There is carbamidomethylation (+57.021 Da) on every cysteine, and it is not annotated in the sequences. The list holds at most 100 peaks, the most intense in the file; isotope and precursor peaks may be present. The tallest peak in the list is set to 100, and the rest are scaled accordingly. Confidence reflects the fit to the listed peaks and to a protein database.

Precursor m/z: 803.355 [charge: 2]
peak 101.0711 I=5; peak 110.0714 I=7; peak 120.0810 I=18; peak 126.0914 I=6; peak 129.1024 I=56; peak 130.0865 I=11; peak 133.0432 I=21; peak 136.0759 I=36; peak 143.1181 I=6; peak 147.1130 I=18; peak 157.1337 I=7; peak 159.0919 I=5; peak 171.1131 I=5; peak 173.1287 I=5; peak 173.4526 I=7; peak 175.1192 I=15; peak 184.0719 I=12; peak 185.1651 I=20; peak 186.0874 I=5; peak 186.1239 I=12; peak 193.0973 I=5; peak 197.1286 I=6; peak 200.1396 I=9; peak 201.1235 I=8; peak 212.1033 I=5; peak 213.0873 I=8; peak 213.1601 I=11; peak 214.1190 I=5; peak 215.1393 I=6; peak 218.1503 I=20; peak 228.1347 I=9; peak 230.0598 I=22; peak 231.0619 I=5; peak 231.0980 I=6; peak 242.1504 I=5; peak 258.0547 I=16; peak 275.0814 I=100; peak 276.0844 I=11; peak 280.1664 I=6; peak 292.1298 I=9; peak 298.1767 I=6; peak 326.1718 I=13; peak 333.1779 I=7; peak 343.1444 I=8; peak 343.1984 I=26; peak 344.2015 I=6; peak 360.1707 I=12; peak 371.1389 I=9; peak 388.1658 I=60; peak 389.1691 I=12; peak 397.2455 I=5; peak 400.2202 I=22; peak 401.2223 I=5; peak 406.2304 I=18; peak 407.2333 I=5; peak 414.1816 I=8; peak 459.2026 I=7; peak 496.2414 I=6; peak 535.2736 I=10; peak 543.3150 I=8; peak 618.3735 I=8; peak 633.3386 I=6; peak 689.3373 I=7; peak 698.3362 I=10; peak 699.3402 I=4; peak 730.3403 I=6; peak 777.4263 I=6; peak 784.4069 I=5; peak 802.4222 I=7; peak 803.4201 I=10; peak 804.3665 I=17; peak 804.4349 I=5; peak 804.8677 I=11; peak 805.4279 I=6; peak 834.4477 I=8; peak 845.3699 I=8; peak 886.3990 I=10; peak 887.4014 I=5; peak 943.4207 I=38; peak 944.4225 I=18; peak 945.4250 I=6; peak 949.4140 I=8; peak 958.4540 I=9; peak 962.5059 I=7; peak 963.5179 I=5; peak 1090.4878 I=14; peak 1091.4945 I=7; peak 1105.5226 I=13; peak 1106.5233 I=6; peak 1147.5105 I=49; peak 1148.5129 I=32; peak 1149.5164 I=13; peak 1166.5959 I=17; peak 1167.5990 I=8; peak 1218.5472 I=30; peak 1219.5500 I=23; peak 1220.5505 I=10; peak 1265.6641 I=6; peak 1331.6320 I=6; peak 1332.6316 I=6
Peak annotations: 120.0810 = Imm-F | 129.1024 = y1-H2O | 130.0865 = y1-NH3 | 133.0432 = a1 | 136.0759 = Imm-Y | 147.1130 = y1 | 200.1396 = y2-H2O | 201.1235 = y2-NH3 | 218.1503 = y2 | 228.1347 = internal-NL | 242.1504 = internal-LAG | 258.0547 = b2-NH3 | 275.0814 = b2 | 276.0844 = b2 M+1 | 360.1707 = a3 | 371.1389 = b3-NH3 | 388.1658 = b3 | 389.1691 = internal-ESTA | 406.2304 = y4 | 407.2333 = y4 M+1 | 459.2026 = b4 | 535.2736 = y5 | 698.3362 = y6 | 699.3402 = y6 M+1 | 886.3990 = y8 | 887.4014 = y8 M+1 | 943.4207 = y9 | 944.4225 = y9 M+1 | 945.4250 = y9 M+2 | 1090.4878 = y10 | 1091.4945 = y10 M+1 | 1147.5105 = y11 | 1148.5129 = y11 M+1 | 1149.5164 = y11 M+2 | 1218.5472 = y12 | 1219.5500 = y12 M+1 | 1220.5505 = y12 M+2 | 1331.6320 = y13 | 1332.6316 = y13 M+1
Candidates, best first:
1. CNLAGFGGMYESTAK 99%
Calculated monoisotopic mass: 1604.6963 Da
Share of listed intensity explained: 59%
Backbone bonds with an ion: 11 of 14
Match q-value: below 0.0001
Measured neutral mass: 1604.695 Da

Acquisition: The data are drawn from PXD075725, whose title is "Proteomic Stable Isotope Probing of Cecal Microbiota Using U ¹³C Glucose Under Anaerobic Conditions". Sample conditions: organism: mouse cecal microbiota; treatment: 100% U-13C glucose labelling; medium: deoxygenated M9 medium with 0.3 g/L sodium thioglycolate; setting: anaerobic incubation. The protein sample was treated with trypsin for digestion. Measured on Orbitrap Fusion Lumos (HCD).